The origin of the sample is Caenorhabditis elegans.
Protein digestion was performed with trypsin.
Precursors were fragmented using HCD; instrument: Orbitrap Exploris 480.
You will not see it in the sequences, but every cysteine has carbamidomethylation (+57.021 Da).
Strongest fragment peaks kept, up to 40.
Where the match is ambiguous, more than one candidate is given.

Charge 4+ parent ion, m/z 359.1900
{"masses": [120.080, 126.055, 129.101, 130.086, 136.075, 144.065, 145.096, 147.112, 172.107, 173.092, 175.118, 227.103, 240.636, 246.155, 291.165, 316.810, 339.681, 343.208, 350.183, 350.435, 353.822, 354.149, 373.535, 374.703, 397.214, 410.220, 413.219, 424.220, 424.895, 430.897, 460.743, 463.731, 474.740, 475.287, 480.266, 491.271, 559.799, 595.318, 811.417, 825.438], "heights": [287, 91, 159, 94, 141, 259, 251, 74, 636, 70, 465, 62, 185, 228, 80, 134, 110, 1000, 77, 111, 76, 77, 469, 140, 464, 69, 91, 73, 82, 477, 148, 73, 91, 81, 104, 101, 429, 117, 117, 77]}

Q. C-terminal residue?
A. Residue: arginine (R).

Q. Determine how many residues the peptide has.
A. A total of 12 residues.

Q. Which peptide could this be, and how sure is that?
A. (ac)-TTAHRPTFHPAR (confident, 99%)

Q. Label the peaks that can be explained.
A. y3 = 343.208; y3++ = 172.107; y11+++ = 430.897; y9+++ = 373.535; y1 = 175.118; y10+++ = 397.214; y9++ = 559.799; immonium F = 120.080; b1 = 144.065; internal-TA-CO = 145.096; y2 = 246.155; y4++ = 240.636; y10++ = 595.318; y4 = 480.266; y8++ = 491.271; y7++ = 413.219; y7 = 825.438; internal-TA = 173.092; b2-H2O = 227.103

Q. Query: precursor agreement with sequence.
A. Compared with the calculated m/z (359.1904), the error amounts to -1.0 ppm.

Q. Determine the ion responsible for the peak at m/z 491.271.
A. m/z 491.271 is y8++: the last 8 residues (RPTFHPAR), charge 2+.

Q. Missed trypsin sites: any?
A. No site was missed.

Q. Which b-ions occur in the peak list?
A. b1.